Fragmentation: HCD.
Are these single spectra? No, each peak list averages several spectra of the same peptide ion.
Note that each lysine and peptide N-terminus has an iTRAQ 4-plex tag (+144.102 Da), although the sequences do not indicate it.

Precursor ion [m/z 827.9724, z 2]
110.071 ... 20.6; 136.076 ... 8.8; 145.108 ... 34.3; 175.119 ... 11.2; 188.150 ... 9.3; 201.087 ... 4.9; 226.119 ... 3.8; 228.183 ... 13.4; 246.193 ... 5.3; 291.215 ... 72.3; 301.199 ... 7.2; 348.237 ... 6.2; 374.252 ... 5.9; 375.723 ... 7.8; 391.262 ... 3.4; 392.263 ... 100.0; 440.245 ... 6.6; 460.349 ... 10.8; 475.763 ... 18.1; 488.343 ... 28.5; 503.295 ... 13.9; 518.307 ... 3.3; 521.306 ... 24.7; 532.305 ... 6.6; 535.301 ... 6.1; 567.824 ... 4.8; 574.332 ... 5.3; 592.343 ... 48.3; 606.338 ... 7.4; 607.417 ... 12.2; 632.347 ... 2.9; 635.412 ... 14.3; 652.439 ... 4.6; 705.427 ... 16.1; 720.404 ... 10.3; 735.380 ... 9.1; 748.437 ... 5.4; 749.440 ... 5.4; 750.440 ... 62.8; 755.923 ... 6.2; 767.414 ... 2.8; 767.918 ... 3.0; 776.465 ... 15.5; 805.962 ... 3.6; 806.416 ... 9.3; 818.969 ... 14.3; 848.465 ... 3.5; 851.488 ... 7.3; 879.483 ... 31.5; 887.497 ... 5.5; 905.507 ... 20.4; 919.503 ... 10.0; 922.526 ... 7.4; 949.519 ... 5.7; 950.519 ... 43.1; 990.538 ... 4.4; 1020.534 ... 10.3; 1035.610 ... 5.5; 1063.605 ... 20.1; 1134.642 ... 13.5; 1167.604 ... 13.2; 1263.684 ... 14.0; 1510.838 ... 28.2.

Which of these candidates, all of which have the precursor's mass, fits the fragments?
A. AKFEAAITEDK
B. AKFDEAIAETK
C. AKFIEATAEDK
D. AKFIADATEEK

Answer: B (AKFDEAIAETK).

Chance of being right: 99%
Fragment annotation:
cleaved tag	145.108
a_1	188.150
internal-EA	201.087
y_1	291.215
y_2-H2O	374.252
y_2	392.263
b_5(2+)	440.245
a_2	460.349
b_6(2+)	475.763
b_2	488.343
y_3-H2O	503.295
y_3	521.306
b_7(2+)	532.305
internal-KFD	535.301
b_8(2+)	567.824
y_4-H2O	574.332
y_4	592.343
a_3	607.417
b_9(2+)	632.347
b_3	635.412
y_5	705.427
y_10(2+)	720.404
b_4	750.440
y_6	776.465
prec-H2O(2+)	818.969
a_5	851.488
b_5	879.483
y_7-H2O	887.497
y_7	905.507
a_6	922.526
b_6	950.519
y_8	1020.534
a_7	1035.610
b_7	1063.605
b_8	1134.642
y_9	1167.604
b_9	1263.684